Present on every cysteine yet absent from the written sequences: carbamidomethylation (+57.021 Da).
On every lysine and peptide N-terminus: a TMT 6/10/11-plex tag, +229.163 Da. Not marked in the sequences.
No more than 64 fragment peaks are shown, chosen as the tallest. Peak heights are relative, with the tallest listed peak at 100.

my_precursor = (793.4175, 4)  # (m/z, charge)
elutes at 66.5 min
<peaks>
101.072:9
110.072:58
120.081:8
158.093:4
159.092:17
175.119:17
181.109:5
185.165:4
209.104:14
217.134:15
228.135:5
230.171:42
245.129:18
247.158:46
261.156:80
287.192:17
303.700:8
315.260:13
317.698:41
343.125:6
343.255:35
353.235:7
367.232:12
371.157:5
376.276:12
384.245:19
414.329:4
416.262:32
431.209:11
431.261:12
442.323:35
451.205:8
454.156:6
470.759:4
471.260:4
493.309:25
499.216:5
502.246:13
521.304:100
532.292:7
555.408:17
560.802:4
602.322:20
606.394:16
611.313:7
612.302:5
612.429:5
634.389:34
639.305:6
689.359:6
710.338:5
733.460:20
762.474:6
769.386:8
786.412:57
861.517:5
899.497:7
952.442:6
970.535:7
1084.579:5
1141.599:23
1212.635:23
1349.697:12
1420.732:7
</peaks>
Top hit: GPHLVQSDGTVPFWAHAGNAIPSADQIR (prob. 0.99)
Molecular formula: C139[13C]4H217N40[15N]O41 | Precursor error: +4.7 ppm | Explained intensity: 79% | Bond coverage: 20 of 27 | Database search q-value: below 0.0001 | Organism: Mus musculus
Peaks accounted for: 175.12: y1 +R; 416.26: y3 +QI; 602.32: y5 +AD; 689.36: y6 +S; 786.41: y7 +P; 899.50: y8 +I; 970.54: y9 +A; 1084.58: y10 +N; 1141.60: y11 +G; 1212.64: y12 +A; 1349.70: y13 +H; 1420.73: y14 +A; 287.19: b1 +G; 384.25: b2 +P; 521.30: b3 +H; 261.16: b3++; 634.39: b4 +L; 317.70: b4++; 733.46: b5 +V; 367.23: b5++; 861.52: b6 +Q; 431.26: b6++; 532.29: b8++ +SD; 560.80: b9++ +G; 158.09: y1-NH3; 769.39: y7-NH3; 493.31: a3; 606.39: a4; 181.11: AH-CO internal; 209.10: AH internal; 217.13: PF-CO internal; 228.14: VQ internal; 245.13: PF internal; 371.16: PSAD internal; 431.21: PFW internal; 499.22: PSADQ internal; 502.25: PFWA internal; 612.30: PSADQI internal; 639.31: PFWAH internal; 710.34: PFWAHA internal; 101.07: imm. Q; 110.07: imm. H; 120.08: imm. F; 159.09: imm. W; 230.17: whole tag

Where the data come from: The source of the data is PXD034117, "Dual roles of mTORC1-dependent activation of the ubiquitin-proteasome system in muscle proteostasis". Sampled organism(s): Mus musculus. Recorded for this sample: material: skeletal muscle. Protease: trypsin. Analysis was carried out on Q Exactive HF.